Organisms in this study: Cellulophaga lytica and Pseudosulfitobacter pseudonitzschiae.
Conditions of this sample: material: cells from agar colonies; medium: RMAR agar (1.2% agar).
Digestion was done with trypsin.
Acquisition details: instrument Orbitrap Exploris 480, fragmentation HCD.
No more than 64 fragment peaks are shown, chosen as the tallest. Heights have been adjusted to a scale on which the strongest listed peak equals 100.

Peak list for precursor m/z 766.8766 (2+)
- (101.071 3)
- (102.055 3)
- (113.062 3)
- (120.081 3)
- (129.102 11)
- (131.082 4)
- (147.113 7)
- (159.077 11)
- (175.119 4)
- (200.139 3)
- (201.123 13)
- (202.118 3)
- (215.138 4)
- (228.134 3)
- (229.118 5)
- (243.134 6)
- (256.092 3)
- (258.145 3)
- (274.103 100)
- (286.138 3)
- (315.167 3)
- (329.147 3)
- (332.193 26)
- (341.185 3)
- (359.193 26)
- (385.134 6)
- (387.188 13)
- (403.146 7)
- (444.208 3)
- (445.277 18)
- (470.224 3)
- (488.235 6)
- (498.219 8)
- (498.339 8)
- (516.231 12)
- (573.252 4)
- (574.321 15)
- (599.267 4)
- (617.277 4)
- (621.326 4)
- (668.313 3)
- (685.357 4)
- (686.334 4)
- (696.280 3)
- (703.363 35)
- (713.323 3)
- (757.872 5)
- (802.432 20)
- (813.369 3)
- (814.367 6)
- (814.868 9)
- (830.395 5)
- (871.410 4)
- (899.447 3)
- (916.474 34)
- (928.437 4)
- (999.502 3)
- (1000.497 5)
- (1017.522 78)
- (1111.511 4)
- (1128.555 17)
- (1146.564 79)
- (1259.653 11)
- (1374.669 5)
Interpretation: TGDIETNVEELGQK
Estimated confidence: 99%
Molecular formula: C63H105N17O27 | Error: +1.3 ppm | Bond coverage: 11 of 13 | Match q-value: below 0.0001 | Species: Cellulophaga lytica | Measured neutral mass: 1531.739 Da
Fragment assignments: 147.11 -> y1+ | 332.19 -> y3+ | 445.28 -> y4+ | 574.32 -> y5+ | 703.36 -> y6+ | 802.43 -> y7+ | 916.47 -> y8+ | 1017.52 -> y9+ | 1146.56 -> y10+ | 1259.65 -> y11+ | 1374.67 -> y12+ | 159.08 -> b2+ | 274.10 -> b3+ | 387.19 -> b4+ | 516.23 -> b5+ | 617.28 -> b6+ | 830.40 -> b8+ | 129.10 -> y1-H2O+ | 258.15 -> y2-NH3+ | 315.17 -> y3-NH3+ | 685.36 -> y6-H2O+ | 686.33 -> y6-NH3+ | 899.45 -> y8-NH3+ | 999.50 -> y9-H2O+ | 1000.50 -> y9-NH3+ | 1128.56 -> y10-H2O+ | 621.33 -> y11-H2O++ | 256.09 -> b3-H2O+ | 498.22 -> b5-H2O+ | 599.27 -> b6-H2O+ | 813.37 -> b8-NH3+ | 131.08 -> a2+ | 359.19 -> a4+ | 488.24 -> a5+ | 757.87 -> parent-H2O++ | 201.12 -> internal-DI-CO | 215.14 -> internal-IE-CO | 229.12 -> internal-DI | 243.13 -> internal-IE | 286.14 -> internal-GDI | 444.21 -> internal-ETNV | 101.07 -> Imm-Q | 102.06 -> Imm-E